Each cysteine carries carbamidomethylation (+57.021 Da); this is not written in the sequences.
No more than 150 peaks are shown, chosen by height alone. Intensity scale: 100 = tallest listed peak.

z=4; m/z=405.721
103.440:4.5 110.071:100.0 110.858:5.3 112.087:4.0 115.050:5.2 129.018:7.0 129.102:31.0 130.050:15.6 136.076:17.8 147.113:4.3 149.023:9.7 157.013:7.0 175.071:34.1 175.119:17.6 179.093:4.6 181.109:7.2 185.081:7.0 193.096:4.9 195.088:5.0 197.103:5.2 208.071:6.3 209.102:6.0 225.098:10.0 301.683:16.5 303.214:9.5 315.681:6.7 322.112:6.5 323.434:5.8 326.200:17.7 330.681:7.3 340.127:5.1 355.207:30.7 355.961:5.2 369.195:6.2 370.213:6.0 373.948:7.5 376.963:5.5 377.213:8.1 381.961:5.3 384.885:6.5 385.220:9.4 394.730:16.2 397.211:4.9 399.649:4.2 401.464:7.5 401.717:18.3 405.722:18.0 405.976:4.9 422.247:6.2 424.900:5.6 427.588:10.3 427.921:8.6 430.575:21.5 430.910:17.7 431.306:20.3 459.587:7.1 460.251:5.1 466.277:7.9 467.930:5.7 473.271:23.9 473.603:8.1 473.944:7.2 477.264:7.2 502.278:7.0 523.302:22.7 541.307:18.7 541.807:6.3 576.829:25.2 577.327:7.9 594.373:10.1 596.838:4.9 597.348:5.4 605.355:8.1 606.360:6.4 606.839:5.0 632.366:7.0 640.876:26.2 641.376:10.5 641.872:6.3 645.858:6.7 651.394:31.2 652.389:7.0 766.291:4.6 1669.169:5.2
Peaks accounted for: 147.113 = y1 | 303.214 = y2 | 431.306 = y3 | 594.373 = y4 | 651.394 = y5 | 326.200 = y5++ | 394.730 = y6++ | 541.307 = y8++ | 605.355 = y9++ | 640.876 = y10++ | 427.588 = y10+++ | 473.271 = y11+++ | 355.207 = y11++++ | 502.278 = y12+++ | 376.963 = y12++++ | 340.127 = b3 | 129.102 = y1-H2O | 596.838 = y9-NH3++ | 632.366 = y10-NH3++ | 322.112 = b3-H2O | 175.071 = a2 | 401.464 = p-NH3++++ | 405.722 = p++++ | 181.109 = internal-HA-CO | 195.088 = internal-HG | 197.103 = internal-SH-CO | 209.102 = internal-HA | 225.098 = internal-SH | 110.071 = imm H | 112.087 = imm R-NH3 | 136.076 = imm Y | 377.213 = y12++++ 13C | 405.976 = p++++ 13C | 427.921 = y10+++ 13C | 473.603 = y11+++ 13C | 541.807 = y8++ 13C | 641.376 = y10++ 13C
Best match: DSHAKRHHGYKRK
Probability correct: 99%
Intensity explained: 58%; Cleavages seen: 11 of 12; Stretches of unproven order: R6-H7

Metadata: The sample was sourced from Homo sapiens. The experiment used HCD for fragmentation.